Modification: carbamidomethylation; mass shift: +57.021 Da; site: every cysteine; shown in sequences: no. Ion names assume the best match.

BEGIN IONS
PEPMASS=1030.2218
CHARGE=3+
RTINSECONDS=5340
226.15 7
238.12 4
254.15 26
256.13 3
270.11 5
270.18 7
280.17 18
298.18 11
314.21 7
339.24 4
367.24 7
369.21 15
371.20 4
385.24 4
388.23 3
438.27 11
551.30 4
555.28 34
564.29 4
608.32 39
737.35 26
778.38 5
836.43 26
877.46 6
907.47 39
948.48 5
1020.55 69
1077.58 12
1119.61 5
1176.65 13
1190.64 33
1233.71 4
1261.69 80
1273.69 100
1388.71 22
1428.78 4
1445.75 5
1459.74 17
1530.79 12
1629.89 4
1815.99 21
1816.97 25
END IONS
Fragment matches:
- 1273.69: y12
- 1261.69: b13
- 1020.55: y9
- 907.47: y8
- 608.32: y5
- 555.28: internal PSIAAD
- 1190.64: b12
- 836.43: y7
- 737.35: y6
- 254.15: internal PGV
- 1388.71: y13
- 1815.99: b19
- 280.17: internal PSI-H2O
- 1459.74: y14
- 369.21: internal LAPS
- 1176.65: y11
- 1077.58: b11
- 1530.79: y15
- 438.27: internal PGVIA
- 298.18: internal PSI
- 314.21: b3
- 367.24: b4-H2O
- 270.18: internal GVI
- 1445.75: b15
- 270.11: internal DPG
- 1119.61: y10
- 948.48: b20-NH3^2+
- 385.24: b4
- 238.12: internal APS-H2O
- 1629.89: b17
- 551.30: y4
- 256.13: internal APS
- 388.23: y3
Candidate peptides:
1. TVLAVDVGHGQLAPSIAADPGVIAVEGYNVR (prob. 0.99)
Mods: none | Calculated monoisotopic mass: 3087.6353 Da | Precursor error: +2.7 ppm | Observed mass: 3087.644 Da

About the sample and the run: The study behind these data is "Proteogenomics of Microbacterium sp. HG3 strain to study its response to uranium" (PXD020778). organism=Microbacterium sp. Recorded for this sample: strain: HG3. enzyme=trypsin. The instrument used was Q Exactive HF.